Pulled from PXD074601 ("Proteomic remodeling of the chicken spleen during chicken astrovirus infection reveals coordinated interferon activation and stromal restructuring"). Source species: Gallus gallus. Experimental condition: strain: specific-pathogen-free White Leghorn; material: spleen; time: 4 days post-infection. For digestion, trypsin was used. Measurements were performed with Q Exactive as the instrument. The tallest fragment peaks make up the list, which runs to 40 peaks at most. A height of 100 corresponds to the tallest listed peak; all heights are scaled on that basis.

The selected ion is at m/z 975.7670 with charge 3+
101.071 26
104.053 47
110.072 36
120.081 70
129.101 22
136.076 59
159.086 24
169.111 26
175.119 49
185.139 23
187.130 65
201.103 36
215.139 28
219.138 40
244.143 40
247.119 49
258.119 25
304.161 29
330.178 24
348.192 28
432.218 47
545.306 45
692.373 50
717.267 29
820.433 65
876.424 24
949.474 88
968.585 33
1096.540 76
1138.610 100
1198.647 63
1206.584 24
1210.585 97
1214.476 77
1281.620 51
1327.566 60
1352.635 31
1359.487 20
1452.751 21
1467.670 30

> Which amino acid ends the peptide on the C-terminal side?
That is arginine (R).

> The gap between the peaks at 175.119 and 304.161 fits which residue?
The difference is 129.042, which corresponds to glutamate (E), residue mass 129.043.

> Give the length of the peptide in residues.
A total of 25 residues.

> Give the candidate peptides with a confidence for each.
TLDC[Methylthio]THPVEDGIMDAANFEQFLQER
Conf.: 99%

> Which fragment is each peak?
mz,ion
1210.585,y9
949.474,y7
1214.476,b11
1096.540,y8
120.081,imm. F
820.433,y6
1327.566,b12
1281.620,y10
692.373,y5
175.119,y1
432.218,y3
104.053,imm. M
545.306,y4
110.072,imm. H
1467.670,y12
304.161,y2
717.267,b6
215.139,b2
101.071,imm. Q

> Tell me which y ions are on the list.
y1, y2, y3, y4, y5, y6, y7, y8, y9, y10 and y12.

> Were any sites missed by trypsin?
None.

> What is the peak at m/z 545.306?
What appears at m/z 545.306 is y4, namely the last 4 residues (LQER), charge 1+.